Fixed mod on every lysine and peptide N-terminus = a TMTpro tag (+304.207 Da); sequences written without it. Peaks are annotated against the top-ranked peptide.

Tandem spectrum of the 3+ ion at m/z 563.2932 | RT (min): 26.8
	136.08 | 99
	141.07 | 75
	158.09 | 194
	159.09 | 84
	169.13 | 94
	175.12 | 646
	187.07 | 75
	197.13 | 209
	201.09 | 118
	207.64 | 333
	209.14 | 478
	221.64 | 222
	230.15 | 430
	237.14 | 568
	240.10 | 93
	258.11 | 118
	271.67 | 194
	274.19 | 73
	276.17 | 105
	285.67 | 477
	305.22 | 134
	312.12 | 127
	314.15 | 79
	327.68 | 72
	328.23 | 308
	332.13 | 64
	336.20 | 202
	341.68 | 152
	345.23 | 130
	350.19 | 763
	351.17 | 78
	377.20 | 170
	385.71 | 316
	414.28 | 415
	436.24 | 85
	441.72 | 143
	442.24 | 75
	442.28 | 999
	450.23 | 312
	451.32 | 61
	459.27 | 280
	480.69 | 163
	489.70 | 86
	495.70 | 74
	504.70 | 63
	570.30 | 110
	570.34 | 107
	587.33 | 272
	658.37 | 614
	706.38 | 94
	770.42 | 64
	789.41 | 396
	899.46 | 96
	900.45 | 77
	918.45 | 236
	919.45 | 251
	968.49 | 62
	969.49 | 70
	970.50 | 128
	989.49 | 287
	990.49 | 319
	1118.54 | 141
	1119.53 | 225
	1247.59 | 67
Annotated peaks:
- 175.12: y1 +R
- 274.19: y2 +V
- 345.23: y3 +A
- 459.27: y4 +N
- 587.33: y5 +Q
- 658.37: y6 +A
- 789.41: y7 +M
- 918.45: y8 +E
- 989.49: y9 +A
- 1118.54: y10 +E
- 442.28: b1 +H
- 221.64: b1(2+)
- 570.34: b2 +Q
- 285.67: b2(2+)
- 350.19: b3(2+) +E
- 770.42: b4 +A
- 385.71: b4(2+)
- 899.46: b5 +E
- 450.23: b5(2+)
- 158.09: y1-NH3
- 442.24: y4-NH3
- 570.30: y5-NH3
- 900.45: y8-H2O
- 341.68: b3-NH3(2+)
- 377.20: b4-NH3(2+)
- 441.72: b5-NH3(2+)
- 414.28: a1
- 201.09: int. EA
- 240.10: int. QE-H2O
- 258.11: int. QE
- 314.15: int. AQN
- 332.13: int. AEM
- 305.22: whole tag
- 919.45: y8 M+1
- 990.49: y9 M+1
Ranking:
* HQEAEMAQNAVR: 99%
Elemental formula: C63[13C]7H115N21[15N]2O23S
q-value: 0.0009
Protein match: Catenin beta-1 (Ctnnb1, Q02248)
Position in protein: 475-486

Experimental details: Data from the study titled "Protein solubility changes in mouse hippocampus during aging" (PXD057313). The specimen is from Mus musculus. The sample: run type: fraction series; material: hippocampus; fraction: 14. Proteins were digested with trypsin. Spectra from Orbitrap Exploris 480, fragmentation method HCD.